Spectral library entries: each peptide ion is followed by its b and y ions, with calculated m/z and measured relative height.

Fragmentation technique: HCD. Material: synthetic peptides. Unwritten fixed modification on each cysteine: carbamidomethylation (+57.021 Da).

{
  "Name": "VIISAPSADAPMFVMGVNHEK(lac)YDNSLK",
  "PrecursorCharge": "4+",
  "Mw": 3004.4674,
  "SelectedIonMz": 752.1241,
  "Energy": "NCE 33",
  "peaks": [[147.113, 28, "y_1"], [213.160, 84, "b_2"], [260.197, 20, "y_2"], [326.244, 13, "b_3"], [347.229, 13, "y_3"], [413.276, 7, "b_4"], [461.272, 29, "y_4"], [484.313, 20, "b_5"], [576.299, 7, "y_5"], [603.293, 11, "y_9 2+"], [660.315, 18, "y_10 2+"], [694.333, 21, "y_17 3+"], [709.849, 6, "y_11 2+"], [738.360, 63, "y_12 2+"], [739.362, 29, "y_6"], [803.880, 94, "y_13 2+"], [853.414, 59, "y_14 2+"], [854.462, 5, "b_9"], [925.499, 16, "b_10"], [926.949, 85, "y_15 2+"], [939.478, 24, "y_7"], [992.469, 32, "y_16 2+"], [1040.995, 100, "y_17 2+"], [1068.521, 21, "y_8"], [1076.514, 13, "y_18 2+"], [1134.027, 14, "y_19 2+"], [1205.580, 25, "y_9"], [1213.062, 14, "y_21 2+"], [1319.623, 25, "y_10"], [1475.713, 29, "y_12"], [1606.753, 16, "y_13"], [1705.821, 7, "y_14"]]
}

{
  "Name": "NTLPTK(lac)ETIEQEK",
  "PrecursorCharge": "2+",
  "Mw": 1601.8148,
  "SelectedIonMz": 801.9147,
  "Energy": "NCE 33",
  "peaks": [[147.113, 7, "y_1"], [216.098, 46, "b_2"], [276.155, 4, "y_2"], [329.182, 13, "b_3"], [404.214, 5, "y_3"], [533.257, 16, "y_4"], [589.301, 4, "y_9 2+"], [637.827, 40, "y_10 2+"], [646.341, 7, "y_5"], [694.369, 7, "y_11 2+"], [747.388, 19, "y_6"], [876.431, 18, "y_7"], [1076.547, 16, "y_8"], [1177.595, 14, "y_9"], [1274.647, 100, "y_10"], [1387.731, 7, "y_11"]]
}

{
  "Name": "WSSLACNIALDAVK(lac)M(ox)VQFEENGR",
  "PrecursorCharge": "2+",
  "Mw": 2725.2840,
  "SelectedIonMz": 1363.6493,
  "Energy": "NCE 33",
  "peaks": [[175.119, 100, "y_1"], [475.226, 44, "y_4"], [751.337, 32, "y_6"], [879.396, 33, "y_7"], [978.464, 22, "y_8"], [1325.615, 38, "y_10"], [1610.748, 28, "y_13"], [1723.832, 25, "y_14"], [1794.869, 31, "y_15"]]
}

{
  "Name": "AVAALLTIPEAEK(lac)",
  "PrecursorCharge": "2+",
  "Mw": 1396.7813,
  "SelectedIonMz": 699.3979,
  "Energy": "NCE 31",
  "peaks": [[171.113, 57, "b_2"], [242.150, 100, "b_3"], [313.187, 47, "b_4"], [348.177, 20, "y_2"], [419.214, 15, "y_3"], [426.271, 49, "b_5"], [430.224, 2, "y_7 2+"], [543.308, 4, "y_9 2+"], [614.345, 3, "y_11 2+"], [640.403, 6, "b_7"], [645.309, 90, "y_5"], [758.393, 24, "y_6"], [859.441, 84, "y_7"], [972.525, 57, "y_8"], [1085.609, 33, "y_9"], [1227.683, 16, "y_11"]]
}

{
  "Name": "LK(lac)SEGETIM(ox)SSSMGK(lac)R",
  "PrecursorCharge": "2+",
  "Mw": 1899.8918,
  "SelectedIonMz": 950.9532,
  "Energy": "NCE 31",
  "peaks": [[175.119, 100, "y_1"], [314.207, 45, "b_2"], [401.239, 36, "b_3"], [432.257, 8, "y_3"], [530.282, 3, "b_4"], [587.304, 18, "b_5"], [650.329, 17, "y_5"], [716.346, 6, "b_6"], [794.353, 7, "y_14 2+"], [824.393, 35, "y_7"], [971.428, 35, "y_8"], [1084.513, 26, "y_9"], [1185.560, 9, "y_10"], [1314.603, 13, "y_11"], [1371.624, 9, "y_12"], [1500.667, 4, "y_13"], [1587.699, 33, "y_14"]]
}

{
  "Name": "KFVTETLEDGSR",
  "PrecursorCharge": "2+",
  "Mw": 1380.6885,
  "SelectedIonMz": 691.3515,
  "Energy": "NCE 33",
  "peaks": [[175.119, 100, "y_1"], [276.171, 40, "b_2"], [319.172, 76, "y_3"], [375.239, 31, "b_3"], [389.190, 12, "y_7 2+"], [434.199, 16, "y_4"], [476.287, 19, "b_4"], [563.242, 13, "y_5"], [777.374, 27, "y_7"], [819.461, 14, "b_7"], [906.416, 23, "y_8"], [1007.464, 72, "y_9"], [1106.532, 51, "y_10"], [1253.601, 19, "y_11"]]
}

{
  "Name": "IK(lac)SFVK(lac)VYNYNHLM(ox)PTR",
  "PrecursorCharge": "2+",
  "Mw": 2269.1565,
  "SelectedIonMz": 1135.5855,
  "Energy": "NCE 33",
  "peaks": [[175.119, 18, "y_1"], [314.207, 100, "b_2"], [373.219, 72, "y_3"], [401.239, 65, "b_3"], [520.255, 21, "y_4"], [548.308, 14, "b_4"], [633.339, 14, "y_5"], [647.376, 22, "b_5"], [770.398, 13, "y_6"], [847.492, 12, "b_6"], [884.441, 23, "y_7"], [1047.504, 18, "y_8"], [1161.547, 20, "y_9"], [1324.610, 69, "y_10"], [1423.679, 38, "y_11"], [1623.795, 31, "y_12"]]
}

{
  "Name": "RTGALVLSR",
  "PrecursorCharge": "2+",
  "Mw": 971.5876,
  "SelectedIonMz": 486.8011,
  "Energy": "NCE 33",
  "peaks": [[175.119, 100, "y_1"], [262.151, 10, "y_2"], [315.178, 4, "b_3"], [375.235, 8, "y_3"], [386.215, 6, "b_4"], [474.303, 8, "y_4"], [499.299, 24, "b_5"], [587.388, 7, "y_5"], [598.367, 59, "b_6"], [711.451, 31, "b_7"], [715.446, 37, "y_7"], [798.483, 40, "b_8"], [816.494, 69, "y_8"]]
}

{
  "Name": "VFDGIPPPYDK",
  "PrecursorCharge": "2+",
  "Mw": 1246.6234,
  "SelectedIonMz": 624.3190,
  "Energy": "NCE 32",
  "peaks": [[147.113, 6, "y_1"], [247.144, 14, "b_2"], [262.140, 6, "y_2"], [358.684, 1, "y_6 2+"], [362.171, 5, "b_3"], [419.193, 17, "b_4"], [425.203, 3, "y_3"], [501.251, 12, "y_9 2+"], [522.256, 15, "y_4"], [532.277, 2, "b_5"], [619.309, 31, "y_5"], [629.329, 2, "b_6"], [716.361, 100, "y_6"], [829.445, 4, "y_7"], [886.467, 3, "y_8"], [1001.494, 8, "y_9"], [1148.562, 1, "y_10"]]
}

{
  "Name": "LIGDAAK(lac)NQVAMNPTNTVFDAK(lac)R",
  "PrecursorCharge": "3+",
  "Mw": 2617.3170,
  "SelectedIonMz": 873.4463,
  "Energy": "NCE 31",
  "peaks": [[175.119, 56, "y_1"], [227.175, 60, "b_2"], [284.197, 15, "b_3"], [354.687, 3, "y_5 2+"], [375.235, 41, "y_2"], [399.224, 30, "b_4"], [446.272, 38, "y_3"], [454.745, 5, "y_7 2+"], [492.261, 21, "b_9 2+"], [541.298, 18, "b_6"], [541.796, 23, "b_10 2+"], [561.299, 6, "y_4"], [562.291, 15, "y_9 2+"], [610.817, 9, "y_10 2+"], [708.367, 90, "y_5"], [733.359, 2, "y_12 2+"], [741.414, 43, "b_7"], [748.382, 24, "b_14 2+"], [807.436, 85, "y_6"], [818.412, 16, "y_14 2+"], [855.457, 22, "b_8"], [855.928, 5, "b_16 2+"], [906.451, 12, "b_17 2+"], [908.484, 95, "y_7"], [983.516, 41, "b_9"], [1082.584, 10, "b_10"], [1123.574, 2, "y_9"], [1153.621, 41, "b_11"], [1220.627, 20, "y_10"], [1222.610, 100, "b_22 2+"], [1284.662, 6, "b_12"], [1398.705, 10, "b_13"]]
}